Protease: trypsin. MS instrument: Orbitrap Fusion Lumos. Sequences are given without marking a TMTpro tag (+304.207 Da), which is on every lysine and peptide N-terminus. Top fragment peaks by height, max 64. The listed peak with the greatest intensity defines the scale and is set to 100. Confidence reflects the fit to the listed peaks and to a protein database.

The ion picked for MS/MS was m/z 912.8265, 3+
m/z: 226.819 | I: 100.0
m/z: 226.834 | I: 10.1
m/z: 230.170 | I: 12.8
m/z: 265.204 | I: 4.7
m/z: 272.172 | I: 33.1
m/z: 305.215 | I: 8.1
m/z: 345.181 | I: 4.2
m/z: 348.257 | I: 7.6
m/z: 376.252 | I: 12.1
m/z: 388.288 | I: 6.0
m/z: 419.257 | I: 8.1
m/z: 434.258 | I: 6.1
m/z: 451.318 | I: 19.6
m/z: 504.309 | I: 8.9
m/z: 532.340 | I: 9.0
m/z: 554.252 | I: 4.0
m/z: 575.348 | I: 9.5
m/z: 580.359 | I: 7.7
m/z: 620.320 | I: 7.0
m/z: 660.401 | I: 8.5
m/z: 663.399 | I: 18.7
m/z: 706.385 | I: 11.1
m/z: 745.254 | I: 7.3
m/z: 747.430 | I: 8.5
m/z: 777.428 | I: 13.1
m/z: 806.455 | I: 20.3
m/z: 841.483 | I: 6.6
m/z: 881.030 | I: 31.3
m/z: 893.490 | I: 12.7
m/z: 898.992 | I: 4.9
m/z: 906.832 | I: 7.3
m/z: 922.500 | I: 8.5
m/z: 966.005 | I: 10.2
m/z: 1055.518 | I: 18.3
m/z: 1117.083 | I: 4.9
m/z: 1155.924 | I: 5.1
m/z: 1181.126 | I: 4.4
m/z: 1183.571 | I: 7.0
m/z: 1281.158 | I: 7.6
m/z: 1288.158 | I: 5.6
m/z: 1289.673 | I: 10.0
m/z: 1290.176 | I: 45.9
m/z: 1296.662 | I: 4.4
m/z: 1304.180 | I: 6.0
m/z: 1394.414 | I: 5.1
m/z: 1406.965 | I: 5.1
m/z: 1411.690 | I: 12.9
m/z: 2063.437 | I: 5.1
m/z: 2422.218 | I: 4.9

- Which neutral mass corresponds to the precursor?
  2735.458 Da, calculated as (m/z − 1.00728) × 3.

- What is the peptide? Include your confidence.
  AQAMAYDQIDKSPEEK
Chance of being right: 0.99
Other candidates: none

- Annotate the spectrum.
  305.215 intact tag, 348.257 a_1, 376.252 b_1, 451.318 y_1, 504.309 b_2, 575.348 b_3, 580.359 y_2, 663.399 y_6^2, 706.385 b_4, 777.428 b_5, 806.455 y_4, 841.483 y_9^2, 893.490 y_5, 898.992 y_10^2, 906.832 parent-H2O^3, 922.500 b_11^2, 966.005 b_12^2, 1055.518 b_7, 1117.083 y_14^2, 1181.126 y_15^2, 1183.571 b_8, 1296.662 b_9, 1411.690 b_10

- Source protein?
  Elongation factor Tu (tuf, Q6MJ00), residues 42 to 57.

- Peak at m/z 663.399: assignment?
  m/z 663.399: y_6^2, the last 6 residues (KSPEEK), charge 2+.

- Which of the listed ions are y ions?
  y1, y2, y4, y5, y6, y9, y10, y14 and y15.

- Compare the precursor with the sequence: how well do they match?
  The calculated value is m/z 912.8280, and the resulting error is -1.6 ppm.